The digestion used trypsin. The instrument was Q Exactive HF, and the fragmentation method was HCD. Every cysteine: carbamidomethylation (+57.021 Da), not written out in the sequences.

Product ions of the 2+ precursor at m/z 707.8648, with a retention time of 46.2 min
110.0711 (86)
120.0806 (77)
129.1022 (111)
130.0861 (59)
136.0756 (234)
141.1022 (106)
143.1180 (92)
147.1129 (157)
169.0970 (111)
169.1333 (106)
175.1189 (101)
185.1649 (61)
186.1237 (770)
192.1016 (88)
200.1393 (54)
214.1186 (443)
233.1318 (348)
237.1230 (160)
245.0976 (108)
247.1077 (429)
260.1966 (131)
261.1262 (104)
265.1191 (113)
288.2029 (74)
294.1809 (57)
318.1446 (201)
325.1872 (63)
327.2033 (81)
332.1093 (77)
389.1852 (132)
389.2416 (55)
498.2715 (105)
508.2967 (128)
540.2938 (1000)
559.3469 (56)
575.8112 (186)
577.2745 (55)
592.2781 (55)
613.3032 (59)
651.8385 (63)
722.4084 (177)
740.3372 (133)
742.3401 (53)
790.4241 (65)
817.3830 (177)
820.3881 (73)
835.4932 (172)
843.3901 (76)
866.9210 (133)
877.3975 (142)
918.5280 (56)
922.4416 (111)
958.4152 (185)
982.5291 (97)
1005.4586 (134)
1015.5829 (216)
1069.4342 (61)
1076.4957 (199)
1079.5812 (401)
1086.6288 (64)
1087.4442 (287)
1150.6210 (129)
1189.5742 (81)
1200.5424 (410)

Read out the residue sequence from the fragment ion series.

Precursor: m/z 707.8648; charge: 2+; neutral mass: 1413.715 Da.

The y series goes from the C-terminus, and its starting value is water plus a proton (19.018):
y1 147.1129: +128.0951 = K
y2 260.1966: +113.0837 = L/I
y3 389.2416: +129.0450 = E
y5 559.3469: +170.1053 = a gap that fits A + V, or G + L/I (order open)
y6 722.4084: +163.0615 = Y
y7 835.4932: +113.0848 = L/I
y8 982.5291: +147.0359 = M(+15.99)
y9 1079.5812: +97.0521 = P
y10 1150.6210: +71.0398 = A
Difference between MH+ and the last y ion: 264.10 = a gap that fits T + Y (order open)

Result: (264.10 Da)APM(ox)LY(170.1053 Da)ELK, incomplete where a mass is shown. Any L could be I.

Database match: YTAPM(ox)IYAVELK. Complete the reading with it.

264.10 Da is YT, whose residues add up to 264.111.
170.1053 Da is AV, whose residues add up to 170.106.
Total: 1413.721 Da calculated, 1413.715 Da from the precursor.

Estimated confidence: near certain
Peaks accounted for:
- y1-H2O, 129.1022
- y1-NH3, 130.0861
- Y immonium, 136.0756
- y1, 147.1129
- a2, 237.1230
- b2-H2O, 247.1077
- y2, 260.1966
- b2, 265.1191
- b3-H2O, 318.1446
- y3, 389.2416
- y9-CH4SO++, 508.2967
- y9++, 540.2938
- y5, 559.3469
- y10++, 575.8112
- int PM(ox)IYA, 592.2781
- y6, 722.4084
- y7, 835.4932
- y8-CH4SO, 918.5280
- y8, 982.5291
- y9-CH4SO, 1015.5829
- y9, 1079.5812
- y10, 1150.6210
Probably mixed in: M(ox)LQVSEDLLAQHYCELR (3+, m/z 707.67): y1 175.1189, b2 261.1262, y2 288.2029, b3 389.1852, y4 577.2745, y5 740.3372, y6 877.3975, y7 1005.4586, y8 1076.4957, y9 1189.5742